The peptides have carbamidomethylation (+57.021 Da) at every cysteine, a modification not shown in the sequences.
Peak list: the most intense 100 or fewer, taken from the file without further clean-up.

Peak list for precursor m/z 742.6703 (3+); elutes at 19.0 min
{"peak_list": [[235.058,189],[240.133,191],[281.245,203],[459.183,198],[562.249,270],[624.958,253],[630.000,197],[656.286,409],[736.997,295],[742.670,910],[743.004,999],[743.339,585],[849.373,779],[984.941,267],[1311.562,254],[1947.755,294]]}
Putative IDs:
  KEDEEGKVGPGNHGTEGSGGER - low, 60%
Measured neutral mass: 2224.989 Da
What each peak is: [(240.13, "b2-H2O"), (562.25, "y6"), (656.29, "y14 2+"), (737.00, "precursor-NH3 3+"), (742.67, "precursor 3+"), (743.00, "precursor 3+ M+1"), (743.34, "precursor 3+ M+2"), (849.37, "y9"), (984.94, "y20 2+"), (1311.56, "y14")]

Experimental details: Species sampled: Homo sapiens. The sample: material: retinal pigment epithelium, organelle-enriched fraction; clinical group: early AMD (Minnesota Grading System stage 2). Protein cleavage by trypsin. Spectra were acquired on Orbitrap Fusion Lumos.